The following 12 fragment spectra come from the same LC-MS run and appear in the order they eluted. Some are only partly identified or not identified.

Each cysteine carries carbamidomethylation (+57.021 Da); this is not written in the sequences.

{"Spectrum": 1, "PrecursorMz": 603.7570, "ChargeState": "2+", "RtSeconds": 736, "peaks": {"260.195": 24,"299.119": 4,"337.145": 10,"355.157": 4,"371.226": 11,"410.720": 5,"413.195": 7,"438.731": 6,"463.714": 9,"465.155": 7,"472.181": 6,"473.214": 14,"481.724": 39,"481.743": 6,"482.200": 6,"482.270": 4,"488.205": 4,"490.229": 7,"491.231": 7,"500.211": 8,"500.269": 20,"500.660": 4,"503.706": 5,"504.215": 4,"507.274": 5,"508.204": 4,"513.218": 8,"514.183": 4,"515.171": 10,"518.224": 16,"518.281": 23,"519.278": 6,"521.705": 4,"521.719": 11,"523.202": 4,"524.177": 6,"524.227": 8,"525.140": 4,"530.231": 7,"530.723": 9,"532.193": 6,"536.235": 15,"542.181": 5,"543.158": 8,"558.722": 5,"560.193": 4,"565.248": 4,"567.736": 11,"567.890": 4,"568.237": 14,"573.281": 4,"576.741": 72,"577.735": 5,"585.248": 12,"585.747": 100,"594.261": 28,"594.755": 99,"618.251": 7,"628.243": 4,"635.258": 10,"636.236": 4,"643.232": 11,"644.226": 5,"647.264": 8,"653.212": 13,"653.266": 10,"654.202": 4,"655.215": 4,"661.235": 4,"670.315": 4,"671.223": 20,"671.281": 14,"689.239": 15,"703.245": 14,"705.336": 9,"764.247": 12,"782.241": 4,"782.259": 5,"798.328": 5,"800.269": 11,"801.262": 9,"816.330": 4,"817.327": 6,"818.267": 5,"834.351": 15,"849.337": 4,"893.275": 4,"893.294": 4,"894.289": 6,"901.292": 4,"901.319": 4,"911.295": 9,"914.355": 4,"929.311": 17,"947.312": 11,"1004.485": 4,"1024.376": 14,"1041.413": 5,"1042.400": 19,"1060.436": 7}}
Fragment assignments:
260.195,y2 +IK
518.281,y4 +EE
671.281,y5 +E(+23.96)
834.351,y6 +Y
481.724,y7^2+ +K
536.235,b4
689.239,b5 +E(+23.96)
818.267,b6 +E
947.312,b7 +E
371.226,y3-18
500.269,y4-18
653.266,y5-18
816.330,y6-18
817.327,y6-17
473.214,y7-17^2+
1060.436,y8-17
530.231,y8-18^2+
530.723,y8-17^2+
355.157,b3-18
518.224,b4-18
671.223,b5-18
800.269,b6-18
801.262,b6-17
929.311,b7-18
465.155,b7-18^2+
1042.400,b8-18
521.705,b8-18^2+
594.755,prec-18^2+
560.193,int DKYE(+23.96)
Assignment: EDKYEEEIK and an aluminium ion in place of three protons (+23.958 Da), position not fixed by the fragments (probable, 90%)

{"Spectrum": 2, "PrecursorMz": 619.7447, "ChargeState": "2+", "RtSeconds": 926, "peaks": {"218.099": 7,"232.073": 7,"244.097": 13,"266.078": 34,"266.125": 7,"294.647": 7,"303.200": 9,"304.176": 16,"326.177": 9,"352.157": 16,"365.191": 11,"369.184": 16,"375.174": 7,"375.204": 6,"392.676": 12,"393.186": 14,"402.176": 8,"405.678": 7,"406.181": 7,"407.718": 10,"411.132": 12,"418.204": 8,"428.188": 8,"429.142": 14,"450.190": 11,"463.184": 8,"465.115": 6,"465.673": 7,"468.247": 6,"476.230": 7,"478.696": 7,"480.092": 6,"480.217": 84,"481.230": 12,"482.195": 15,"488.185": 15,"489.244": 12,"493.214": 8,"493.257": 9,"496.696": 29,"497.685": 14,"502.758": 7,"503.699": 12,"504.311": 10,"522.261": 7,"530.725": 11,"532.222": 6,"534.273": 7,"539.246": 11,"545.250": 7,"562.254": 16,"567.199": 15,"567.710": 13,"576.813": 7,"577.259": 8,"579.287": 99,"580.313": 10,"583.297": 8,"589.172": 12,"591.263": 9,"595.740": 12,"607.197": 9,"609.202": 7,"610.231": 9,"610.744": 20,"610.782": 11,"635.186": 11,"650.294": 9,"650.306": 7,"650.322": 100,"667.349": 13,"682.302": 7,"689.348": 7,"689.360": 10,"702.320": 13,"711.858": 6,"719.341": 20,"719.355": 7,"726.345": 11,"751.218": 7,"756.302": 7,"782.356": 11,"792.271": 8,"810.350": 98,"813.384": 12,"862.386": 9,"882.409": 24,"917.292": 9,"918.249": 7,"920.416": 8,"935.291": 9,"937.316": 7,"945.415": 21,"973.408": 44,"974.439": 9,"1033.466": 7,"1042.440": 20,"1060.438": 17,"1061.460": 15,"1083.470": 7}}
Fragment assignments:
266.078,y2 +SC
429.142,y3 +Y
589.172,y4 +C
352.157,b3 +DVH
480.217,b4 +Q
579.287,b5 +V
650.322,b6 +A
810.350,b7 +C
405.678,b7^2+
973.408,b8 +Y
1060.438,b9 +S
530.725,b9^2+
411.132,y3-18
503.699,y8-18^2+
463.184,b4-17
562.254,b5-17
478.696,b8-17^2+
1042.440,b9-18
782.356,a7
945.415,a8
610.744,prec-18^2+
232.073,int AC
365.191,int VHQ
406.181,b7^2+ iso1
Assignment: DVHQVACYSC (secure, 99%)
Molecular formula: C50H75N15O18S2
Calculated monoisotopic mass: 1237.4856 Da
Share of listed intensity explained: 48%
Stretches of unproven order: D1-H3

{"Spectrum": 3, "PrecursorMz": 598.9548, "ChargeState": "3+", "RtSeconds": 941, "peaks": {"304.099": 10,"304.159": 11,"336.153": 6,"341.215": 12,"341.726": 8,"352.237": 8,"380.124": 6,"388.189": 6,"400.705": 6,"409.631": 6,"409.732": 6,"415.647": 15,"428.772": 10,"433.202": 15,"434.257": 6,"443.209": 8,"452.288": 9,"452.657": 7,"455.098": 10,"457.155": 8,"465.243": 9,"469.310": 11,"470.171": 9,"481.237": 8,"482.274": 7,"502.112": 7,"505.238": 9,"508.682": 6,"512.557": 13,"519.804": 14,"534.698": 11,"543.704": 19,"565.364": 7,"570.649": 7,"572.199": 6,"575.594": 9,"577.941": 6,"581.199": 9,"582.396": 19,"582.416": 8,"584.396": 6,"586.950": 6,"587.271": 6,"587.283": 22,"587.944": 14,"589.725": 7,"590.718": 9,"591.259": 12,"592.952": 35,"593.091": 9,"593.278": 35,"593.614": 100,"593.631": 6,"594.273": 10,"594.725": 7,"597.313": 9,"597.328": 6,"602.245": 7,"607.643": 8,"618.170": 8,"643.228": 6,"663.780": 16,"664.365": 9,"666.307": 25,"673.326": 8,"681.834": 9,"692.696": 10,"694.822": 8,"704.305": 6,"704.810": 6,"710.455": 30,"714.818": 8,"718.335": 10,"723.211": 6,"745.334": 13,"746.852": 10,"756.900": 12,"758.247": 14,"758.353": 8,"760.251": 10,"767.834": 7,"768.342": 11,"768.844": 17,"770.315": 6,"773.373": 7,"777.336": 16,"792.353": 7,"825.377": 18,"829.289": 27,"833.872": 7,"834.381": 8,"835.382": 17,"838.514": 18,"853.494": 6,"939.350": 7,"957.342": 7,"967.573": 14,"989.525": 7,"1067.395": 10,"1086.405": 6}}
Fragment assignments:
304.159,y2 +ER
433.202,y3 +E
643.228,y5 +D(+23.96)A
758.247,y6 +D
829.289,y7 +A
957.342,y8 +Q
663.780,y11^2+ +LQQ
777.336,y13^2+ +QV
833.872,y14^2+ +I
469.310,b4
582.396,b5 +L
710.455,b6 +Q
838.514,b7 +Q
681.834,b12^2+
939.350,y8-18
470.171,y8-18^2+
1067.395,y9-18
534.698,y9-17^2+
704.305,y12-18^2+
704.810,y12-17^2+
768.342,y13-18^2+
768.844,y13-17^2+
825.377,y14-17^2+
352.237,b3-18
452.288,b4-17
565.364,b5-17
673.326,b12-17^2+
592.952,prec-18^3+
593.278,prec-17^3+
341.215,int IQV
455.098,int DD(+23.96)AE
834.381,y14^2+ iso1
Assignment: KIQVLQQQADDAEER with an aluminium ion in place of three protons (+23.958 Da); the site is not settled (probable, 90%)

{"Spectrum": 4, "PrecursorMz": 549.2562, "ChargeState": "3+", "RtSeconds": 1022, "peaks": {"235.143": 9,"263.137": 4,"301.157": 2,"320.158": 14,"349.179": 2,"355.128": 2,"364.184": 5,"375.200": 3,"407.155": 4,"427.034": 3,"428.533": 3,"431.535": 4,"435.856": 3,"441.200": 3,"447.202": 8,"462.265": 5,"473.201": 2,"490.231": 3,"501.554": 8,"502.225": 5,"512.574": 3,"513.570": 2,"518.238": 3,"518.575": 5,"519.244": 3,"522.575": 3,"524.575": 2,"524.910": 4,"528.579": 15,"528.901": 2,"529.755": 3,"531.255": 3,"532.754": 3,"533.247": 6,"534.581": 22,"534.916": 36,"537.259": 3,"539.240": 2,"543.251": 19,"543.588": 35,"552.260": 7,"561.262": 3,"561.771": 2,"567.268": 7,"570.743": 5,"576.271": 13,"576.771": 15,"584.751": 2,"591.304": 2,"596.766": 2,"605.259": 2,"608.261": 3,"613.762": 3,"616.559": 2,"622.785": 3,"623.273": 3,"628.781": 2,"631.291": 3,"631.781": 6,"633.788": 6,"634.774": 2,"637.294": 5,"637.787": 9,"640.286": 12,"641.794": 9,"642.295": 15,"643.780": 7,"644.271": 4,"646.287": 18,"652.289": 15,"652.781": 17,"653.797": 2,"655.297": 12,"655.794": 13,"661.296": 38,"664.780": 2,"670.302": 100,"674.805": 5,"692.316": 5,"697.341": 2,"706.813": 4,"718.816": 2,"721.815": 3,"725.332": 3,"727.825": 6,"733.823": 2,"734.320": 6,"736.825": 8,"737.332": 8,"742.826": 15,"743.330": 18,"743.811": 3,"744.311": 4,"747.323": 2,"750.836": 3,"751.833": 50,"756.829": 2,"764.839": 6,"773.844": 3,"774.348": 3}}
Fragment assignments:
349.179,y3 +SSR
462.265,y4 +L
591.304,y5 +E
744.311,y6 +E(+23.96)
576.271,y10^2+
641.794,y11^2+ +M
692.316,y12^2+ +T
773.844,y13^2+ +Y
263.137,b2 +VY
364.184,b3 +T
490.231,y8-18^2+
539.240,y9-17^2+
567.268,y10-18^2+
764.839,y13-18^2+
631.291,b6-18
640.286,b11-18^2+
727.825,b13-17^2+
235.143,a2
543.251,prec-18^3+
543.588,prec-17^3+
576.771,y10^2+ iso1
774.348,y13^2+ iso1
Assignment: VYTMGPPREELSSR, carrying an aluminium ion in place of three protons (+23.958 Da) at an undetermined site (favoured, 70%); or another sequence or form (outside chance, 30%)

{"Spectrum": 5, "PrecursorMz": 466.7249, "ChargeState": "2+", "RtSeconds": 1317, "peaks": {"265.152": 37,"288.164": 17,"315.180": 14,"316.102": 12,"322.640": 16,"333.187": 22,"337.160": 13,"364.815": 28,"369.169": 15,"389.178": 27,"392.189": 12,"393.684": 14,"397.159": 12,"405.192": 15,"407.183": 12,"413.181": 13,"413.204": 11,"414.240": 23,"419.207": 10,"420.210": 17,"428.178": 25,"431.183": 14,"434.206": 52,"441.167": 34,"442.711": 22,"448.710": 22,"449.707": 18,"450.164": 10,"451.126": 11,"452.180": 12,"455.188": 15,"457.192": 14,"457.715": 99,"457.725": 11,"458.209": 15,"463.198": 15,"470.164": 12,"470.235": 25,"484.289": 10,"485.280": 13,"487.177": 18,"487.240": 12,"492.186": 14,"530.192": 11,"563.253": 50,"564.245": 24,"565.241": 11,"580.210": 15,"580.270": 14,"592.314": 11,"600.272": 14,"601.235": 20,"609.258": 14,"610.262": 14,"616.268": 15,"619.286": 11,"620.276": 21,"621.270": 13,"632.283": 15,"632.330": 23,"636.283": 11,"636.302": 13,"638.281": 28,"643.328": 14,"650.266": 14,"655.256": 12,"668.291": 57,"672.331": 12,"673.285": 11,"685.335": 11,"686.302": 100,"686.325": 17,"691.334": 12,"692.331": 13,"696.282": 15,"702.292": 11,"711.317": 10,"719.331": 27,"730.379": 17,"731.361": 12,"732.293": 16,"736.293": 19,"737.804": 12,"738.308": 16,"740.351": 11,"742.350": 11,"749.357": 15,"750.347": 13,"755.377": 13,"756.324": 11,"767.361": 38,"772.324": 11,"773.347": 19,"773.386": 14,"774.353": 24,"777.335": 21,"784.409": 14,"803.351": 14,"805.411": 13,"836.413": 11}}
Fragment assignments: -
Assignment: no peptide assigned

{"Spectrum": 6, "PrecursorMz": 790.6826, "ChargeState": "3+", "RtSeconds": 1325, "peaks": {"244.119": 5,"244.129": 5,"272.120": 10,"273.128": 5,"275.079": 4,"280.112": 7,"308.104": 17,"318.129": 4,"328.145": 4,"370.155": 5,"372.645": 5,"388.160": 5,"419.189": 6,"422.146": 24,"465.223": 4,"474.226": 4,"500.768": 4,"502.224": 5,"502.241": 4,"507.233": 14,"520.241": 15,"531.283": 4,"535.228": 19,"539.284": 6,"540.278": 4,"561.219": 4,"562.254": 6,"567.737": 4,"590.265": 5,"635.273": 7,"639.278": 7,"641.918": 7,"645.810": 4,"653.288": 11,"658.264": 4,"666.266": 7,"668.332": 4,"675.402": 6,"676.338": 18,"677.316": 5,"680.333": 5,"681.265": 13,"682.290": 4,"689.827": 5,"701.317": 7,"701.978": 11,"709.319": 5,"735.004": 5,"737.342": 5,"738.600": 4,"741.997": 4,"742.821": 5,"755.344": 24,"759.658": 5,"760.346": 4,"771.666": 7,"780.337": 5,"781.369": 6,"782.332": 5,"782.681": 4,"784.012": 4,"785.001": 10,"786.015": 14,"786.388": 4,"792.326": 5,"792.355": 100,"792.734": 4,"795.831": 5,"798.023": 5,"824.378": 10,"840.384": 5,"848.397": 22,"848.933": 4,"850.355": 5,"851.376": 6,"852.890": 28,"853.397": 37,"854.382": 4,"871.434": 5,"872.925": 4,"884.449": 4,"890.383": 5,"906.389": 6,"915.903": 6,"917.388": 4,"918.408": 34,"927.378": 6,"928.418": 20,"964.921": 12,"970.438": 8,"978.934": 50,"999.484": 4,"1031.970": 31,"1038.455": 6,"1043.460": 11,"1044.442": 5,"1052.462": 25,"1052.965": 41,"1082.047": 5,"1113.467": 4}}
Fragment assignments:
737.342,y13^2+
824.378,y15^2+ +SS
852.890,y16^2+ +G
918.408,y17^2+ +M
1031.970,y19^2+ +NI
308.104,b2 +FC
422.146,b3 +N
535.228,b4 +I
666.266,b5 +M
280.112,a2
507.233,a4
785.001,prec-17^3+
853.397,y16^2+ iso1
Assignment: FCNIMGSSN(+0.98)GVDQEHFSNVVK (uncertain, 50%); or FCNIMGSSNGVDQEHFSN(+0.98)VVK (outside chance, 20%); or FCNIMGSSNGVDQ(+0.98)EHFSNVVK (outside chance, 15%)
The doubt is over which residue is modified.

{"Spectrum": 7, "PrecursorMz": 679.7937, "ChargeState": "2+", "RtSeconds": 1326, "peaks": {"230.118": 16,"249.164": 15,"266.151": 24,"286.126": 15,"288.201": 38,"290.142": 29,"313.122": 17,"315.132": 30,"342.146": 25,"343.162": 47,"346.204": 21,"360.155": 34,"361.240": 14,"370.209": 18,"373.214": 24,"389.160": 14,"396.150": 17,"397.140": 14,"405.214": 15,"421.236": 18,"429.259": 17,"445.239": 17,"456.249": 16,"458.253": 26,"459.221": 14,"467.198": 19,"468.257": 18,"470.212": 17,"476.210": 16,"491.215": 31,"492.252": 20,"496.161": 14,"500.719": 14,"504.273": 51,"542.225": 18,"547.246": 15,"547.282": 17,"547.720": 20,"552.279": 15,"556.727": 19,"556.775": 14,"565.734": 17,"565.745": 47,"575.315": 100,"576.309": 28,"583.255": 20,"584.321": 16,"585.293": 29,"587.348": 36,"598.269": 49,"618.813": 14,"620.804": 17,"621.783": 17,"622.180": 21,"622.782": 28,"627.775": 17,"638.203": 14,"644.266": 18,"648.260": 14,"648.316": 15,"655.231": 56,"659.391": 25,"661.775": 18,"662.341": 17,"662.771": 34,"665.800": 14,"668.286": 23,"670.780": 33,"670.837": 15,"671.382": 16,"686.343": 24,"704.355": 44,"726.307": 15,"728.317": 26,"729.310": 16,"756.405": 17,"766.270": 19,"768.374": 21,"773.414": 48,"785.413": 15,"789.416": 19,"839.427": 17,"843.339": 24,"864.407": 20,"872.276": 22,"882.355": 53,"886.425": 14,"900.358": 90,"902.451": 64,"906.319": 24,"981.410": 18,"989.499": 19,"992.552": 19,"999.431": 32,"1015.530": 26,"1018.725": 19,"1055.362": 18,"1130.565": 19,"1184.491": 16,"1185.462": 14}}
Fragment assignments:
288.201,y2 +LR
504.273,y4 +SE
575.315,y5 +A
704.355,y6 +E
843.339,y7 +D(+23.96)
900.358,y8 +G
999.431,y9 +V
565.745,y10^2+ +M
360.155,b3 +DLM
459.221,b4 +V
655.231,b6 +GD(+23.96)
1184.491,b11
686.343,y6-18
882.355,y8-18
981.410,y9-18
491.215,y9-18^2+
556.727,y10-18^2+
342.146,b3-18
766.270,b7-18
670.780,prec-18^2+
Assignment: DLMVGDEASELR and an aluminium ion in place of three protons (+23.958 Da), position not fixed by the fragments (probable, 90%)

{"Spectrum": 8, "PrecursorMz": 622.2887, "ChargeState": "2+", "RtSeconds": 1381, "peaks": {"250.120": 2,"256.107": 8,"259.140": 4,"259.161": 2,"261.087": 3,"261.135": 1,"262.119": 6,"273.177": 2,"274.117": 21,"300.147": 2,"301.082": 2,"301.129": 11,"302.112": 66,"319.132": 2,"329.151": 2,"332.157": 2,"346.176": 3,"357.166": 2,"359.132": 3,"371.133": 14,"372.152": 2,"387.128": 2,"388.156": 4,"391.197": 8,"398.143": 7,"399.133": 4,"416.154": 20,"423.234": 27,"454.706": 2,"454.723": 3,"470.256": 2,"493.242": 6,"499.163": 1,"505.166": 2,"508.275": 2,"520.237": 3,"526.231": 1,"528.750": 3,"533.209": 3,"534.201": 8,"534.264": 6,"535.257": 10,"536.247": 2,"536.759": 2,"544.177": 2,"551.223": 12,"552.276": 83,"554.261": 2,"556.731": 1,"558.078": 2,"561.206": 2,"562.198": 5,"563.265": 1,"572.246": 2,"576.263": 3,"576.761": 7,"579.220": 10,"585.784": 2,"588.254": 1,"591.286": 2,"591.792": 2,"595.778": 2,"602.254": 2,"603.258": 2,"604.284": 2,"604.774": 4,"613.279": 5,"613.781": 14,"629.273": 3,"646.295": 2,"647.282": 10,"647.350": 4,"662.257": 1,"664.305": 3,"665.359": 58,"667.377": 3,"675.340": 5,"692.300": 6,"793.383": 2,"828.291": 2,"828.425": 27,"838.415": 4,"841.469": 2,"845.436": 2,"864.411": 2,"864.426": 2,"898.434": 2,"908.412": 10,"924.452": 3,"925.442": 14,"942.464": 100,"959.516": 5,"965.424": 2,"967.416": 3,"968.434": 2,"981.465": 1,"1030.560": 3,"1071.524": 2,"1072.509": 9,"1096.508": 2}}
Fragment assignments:
423.234,y3 +FTR
552.276,y4 +E
665.359,y5 +I
828.425,y6 +Y
942.464,y7 +N
302.112,b3 +GN(-17.03)F
416.154,b4 +N
579.220,b5 +Y
692.300,b6 +I
259.140,y2-17
534.264,y4-18
535.257,y4-17
647.350,y5-18
924.452,y7-18
925.442,y7-17
1071.524,y8-18
1072.509,y8-17
536.759,y8-17^2+
398.143,b4-18
399.133,b4-17
561.206,b5-18
562.198,b5-17
274.117,a3
551.223,a5
664.305,a6
613.279,prec-18^2+
613.781,prec-17^2+
262.119,int FN
359.132,int N(-17.03)FN
391.197,int NYI
520.237,int NYIE
Assignment: GN(-17.03)FNYIEFTR (outside chance, 35%); or GNFN(-17.03)YIEFTR (outside chance, 30%); or another sequence or form (outside chance, 35%)
The doubt is over which residue is modified.

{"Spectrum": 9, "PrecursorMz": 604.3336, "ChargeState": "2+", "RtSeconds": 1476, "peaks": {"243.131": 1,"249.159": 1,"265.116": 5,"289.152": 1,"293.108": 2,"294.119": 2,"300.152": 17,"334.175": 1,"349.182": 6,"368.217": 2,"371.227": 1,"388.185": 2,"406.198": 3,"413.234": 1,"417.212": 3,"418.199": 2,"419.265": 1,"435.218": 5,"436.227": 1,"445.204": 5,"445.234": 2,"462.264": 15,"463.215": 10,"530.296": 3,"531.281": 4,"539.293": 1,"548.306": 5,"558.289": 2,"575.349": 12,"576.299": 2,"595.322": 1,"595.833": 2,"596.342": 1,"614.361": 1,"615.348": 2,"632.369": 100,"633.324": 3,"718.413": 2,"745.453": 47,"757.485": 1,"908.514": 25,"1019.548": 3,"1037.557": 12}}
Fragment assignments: -
Assignment: unknown

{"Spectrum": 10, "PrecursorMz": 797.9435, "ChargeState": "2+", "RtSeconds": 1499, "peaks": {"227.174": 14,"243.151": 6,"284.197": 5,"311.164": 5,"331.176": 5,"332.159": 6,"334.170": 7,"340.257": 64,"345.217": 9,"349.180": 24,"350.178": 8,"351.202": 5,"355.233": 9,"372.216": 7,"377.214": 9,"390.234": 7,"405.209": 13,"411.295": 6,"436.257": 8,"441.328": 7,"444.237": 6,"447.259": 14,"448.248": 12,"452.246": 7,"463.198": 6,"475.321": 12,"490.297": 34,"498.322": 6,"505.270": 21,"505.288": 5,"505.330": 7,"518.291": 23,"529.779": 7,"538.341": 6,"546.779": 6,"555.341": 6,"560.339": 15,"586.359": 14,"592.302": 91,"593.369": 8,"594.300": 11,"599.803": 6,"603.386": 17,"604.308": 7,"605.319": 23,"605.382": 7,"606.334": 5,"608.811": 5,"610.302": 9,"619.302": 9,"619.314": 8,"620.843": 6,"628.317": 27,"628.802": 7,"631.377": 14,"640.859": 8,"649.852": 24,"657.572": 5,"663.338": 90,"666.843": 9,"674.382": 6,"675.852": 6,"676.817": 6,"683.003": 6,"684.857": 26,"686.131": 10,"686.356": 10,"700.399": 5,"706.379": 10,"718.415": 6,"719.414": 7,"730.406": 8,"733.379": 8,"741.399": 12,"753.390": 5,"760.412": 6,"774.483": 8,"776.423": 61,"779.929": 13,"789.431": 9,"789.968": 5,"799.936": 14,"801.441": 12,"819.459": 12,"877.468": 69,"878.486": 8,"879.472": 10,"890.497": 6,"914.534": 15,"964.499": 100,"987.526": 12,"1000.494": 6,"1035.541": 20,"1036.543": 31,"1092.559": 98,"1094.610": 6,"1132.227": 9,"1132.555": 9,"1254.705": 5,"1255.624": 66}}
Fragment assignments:
349.180,y3 +SSR
448.248,y4 +V
505.270,y5 +G
592.302,y6 +S
663.338,y7 +A
776.423,y8 +L
877.468,y9 +T
964.499,y10 +S
1035.541,y11 +A
684.857,y13^2+ +YR(+14.02)
741.399,y14^2+ +I
227.174,b2 +LI
390.234,b3 +Y
631.377,b5 +R(+14.02)A
718.415,b6 +S
819.459,b7 +T
331.176,y3-18
332.159,y3-17
675.852,y13-18^2+
700.399,b6-18
914.534,b8-18
789.431,prec-17^2+
Assignment: LIYR(+14.02)ASTLASGVSSR (probable, 90%)
Molecular formula: C69H119N21O22
Calculated monoisotopic mass: 1593.8839 Da
Share of listed intensity explained: 40%
Stretches of unproven order: S13-R15

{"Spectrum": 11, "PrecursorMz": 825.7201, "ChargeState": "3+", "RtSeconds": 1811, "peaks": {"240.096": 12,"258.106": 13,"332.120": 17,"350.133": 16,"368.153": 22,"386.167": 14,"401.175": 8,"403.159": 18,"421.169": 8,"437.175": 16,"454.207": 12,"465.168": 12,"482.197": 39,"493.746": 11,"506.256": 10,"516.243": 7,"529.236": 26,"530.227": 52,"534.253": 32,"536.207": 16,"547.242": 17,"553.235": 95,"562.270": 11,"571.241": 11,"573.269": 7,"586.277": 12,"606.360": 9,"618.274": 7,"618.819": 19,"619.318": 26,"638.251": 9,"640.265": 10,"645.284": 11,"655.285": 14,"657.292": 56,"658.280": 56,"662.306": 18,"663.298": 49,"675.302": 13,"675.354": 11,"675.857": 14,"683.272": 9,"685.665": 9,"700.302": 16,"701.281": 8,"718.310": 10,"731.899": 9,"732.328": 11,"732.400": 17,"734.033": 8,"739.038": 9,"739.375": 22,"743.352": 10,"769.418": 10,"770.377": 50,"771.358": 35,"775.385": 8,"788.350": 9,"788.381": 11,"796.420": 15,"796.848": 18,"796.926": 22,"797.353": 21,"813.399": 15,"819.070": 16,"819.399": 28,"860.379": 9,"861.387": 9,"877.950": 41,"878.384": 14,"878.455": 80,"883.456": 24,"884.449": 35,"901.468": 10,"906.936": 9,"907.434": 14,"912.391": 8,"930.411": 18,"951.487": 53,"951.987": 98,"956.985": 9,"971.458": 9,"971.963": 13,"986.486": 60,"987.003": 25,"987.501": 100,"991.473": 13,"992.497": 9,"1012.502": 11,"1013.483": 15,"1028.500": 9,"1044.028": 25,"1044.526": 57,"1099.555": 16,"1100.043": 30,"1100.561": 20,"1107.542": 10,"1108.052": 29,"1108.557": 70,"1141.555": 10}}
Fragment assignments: -
Assignment: unknown

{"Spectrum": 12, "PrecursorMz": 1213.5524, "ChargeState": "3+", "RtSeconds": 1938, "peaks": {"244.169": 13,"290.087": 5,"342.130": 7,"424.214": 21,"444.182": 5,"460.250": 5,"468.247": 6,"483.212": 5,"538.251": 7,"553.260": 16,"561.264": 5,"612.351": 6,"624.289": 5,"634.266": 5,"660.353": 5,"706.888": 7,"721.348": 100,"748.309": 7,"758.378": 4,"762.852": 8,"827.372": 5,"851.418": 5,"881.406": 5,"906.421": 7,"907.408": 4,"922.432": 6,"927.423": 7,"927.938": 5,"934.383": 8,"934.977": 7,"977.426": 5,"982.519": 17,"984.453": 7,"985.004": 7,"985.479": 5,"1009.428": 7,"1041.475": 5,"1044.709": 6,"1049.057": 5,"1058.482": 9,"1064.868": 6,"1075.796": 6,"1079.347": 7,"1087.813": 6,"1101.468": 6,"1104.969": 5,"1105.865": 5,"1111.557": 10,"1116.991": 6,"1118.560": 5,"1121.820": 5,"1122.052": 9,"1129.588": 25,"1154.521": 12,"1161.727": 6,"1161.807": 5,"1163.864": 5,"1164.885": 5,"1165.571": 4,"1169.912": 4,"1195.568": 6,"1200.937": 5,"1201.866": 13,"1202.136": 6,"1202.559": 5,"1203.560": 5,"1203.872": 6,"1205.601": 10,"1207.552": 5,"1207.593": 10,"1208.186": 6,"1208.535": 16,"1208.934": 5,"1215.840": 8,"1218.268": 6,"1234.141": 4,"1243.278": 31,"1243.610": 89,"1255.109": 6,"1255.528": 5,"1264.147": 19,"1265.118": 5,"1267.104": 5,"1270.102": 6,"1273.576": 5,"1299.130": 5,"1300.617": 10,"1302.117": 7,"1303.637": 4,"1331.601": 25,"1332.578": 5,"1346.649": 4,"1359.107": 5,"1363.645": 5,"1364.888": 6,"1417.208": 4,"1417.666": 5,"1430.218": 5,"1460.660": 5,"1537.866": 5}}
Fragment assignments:
424.214,y3 +NYK
553.260,y4 +E
624.289,y5 +A
721.348,y6 +P
906.421,y8 +GQ
762.852,y12^2+
827.372,y13^2+ +E
927.423,y15^2+ +TV
1041.475,y17^2+ +DI
1154.521,y19^2+ +PE
1359.107,y22^2+ +DFF
561.264,b5
922.432,b8 +M(+15.99)IT
1331.601,b11 +DFF
1207.552,prec-18^3+
342.130,int PED
Assignment: VSLTCM(+15.99)ITDFFPEDITVEW(+3.99)QWNGQPAENYK (outside chance, 20%); or VSLTCM(+15.99)ITDFFPEDITVEWQW(+3.99)NGQPAENYK (outside chance, 20%); or another sequence or form (uncertain, 60%)
The doubt is over which residue is modified.

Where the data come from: Taxonomy: Homo sapiens. The sample: strain: NCI-H295R; treatment: control IgG pull-down; extract: immunoprecipitation. The proteins underwent trypsin digestion. MS instrument: Bruker Daltonics timsTOF series.